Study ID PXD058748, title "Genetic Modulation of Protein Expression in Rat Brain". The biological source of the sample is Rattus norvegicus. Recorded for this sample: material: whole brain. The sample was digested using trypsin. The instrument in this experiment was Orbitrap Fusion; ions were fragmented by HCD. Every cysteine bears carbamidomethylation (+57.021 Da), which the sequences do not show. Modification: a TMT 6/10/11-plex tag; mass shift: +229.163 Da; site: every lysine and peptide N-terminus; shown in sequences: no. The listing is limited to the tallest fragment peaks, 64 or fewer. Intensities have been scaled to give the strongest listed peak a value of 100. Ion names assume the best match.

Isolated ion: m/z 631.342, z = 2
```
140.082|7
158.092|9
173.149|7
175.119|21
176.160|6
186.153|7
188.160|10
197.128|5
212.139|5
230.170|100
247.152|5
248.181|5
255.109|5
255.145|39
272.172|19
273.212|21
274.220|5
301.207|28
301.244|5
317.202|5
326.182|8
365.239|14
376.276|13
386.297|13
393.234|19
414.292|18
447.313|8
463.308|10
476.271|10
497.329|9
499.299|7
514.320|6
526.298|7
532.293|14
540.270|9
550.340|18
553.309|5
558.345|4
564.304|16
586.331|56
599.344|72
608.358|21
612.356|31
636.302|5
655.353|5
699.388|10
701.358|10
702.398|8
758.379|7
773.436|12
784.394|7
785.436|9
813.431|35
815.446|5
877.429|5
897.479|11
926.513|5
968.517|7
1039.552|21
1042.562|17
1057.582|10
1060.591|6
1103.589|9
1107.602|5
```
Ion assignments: y(1)-NH3 at 158.092; y(1) at 175.119; whole tag at 230.170; y(2)-NH3 at 255.145; y(2) at 272.172; a(1) at 273.212; b(1) at 301.207; a(2) at 386.297; b(2) at 414.292; b(3)-CH4SO at 497.329; y(4) at 499.299; y(5) at 586.331; precursor-CH4SO^2 at 599.344; b(4)-CH4SO at 612.356; b(5)-CH4SO at 699.388; y(6) at 701.358; y(7)-CH4SO at 784.394; b(6)-CH4SO at 813.431; b(6) at 877.429; y(8)-CH4SO at 897.479; b(7)-CH4SO at 926.513
Possible sequences:
#1 ALM[Oxidation]DSNLPR (confidence 99%)
Chemical formula: C50[13C]4H93N14[15N]O17S | Cleavages seen: 8 of 8 | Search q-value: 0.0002 | Precursor neutral mass: 1260.669 Da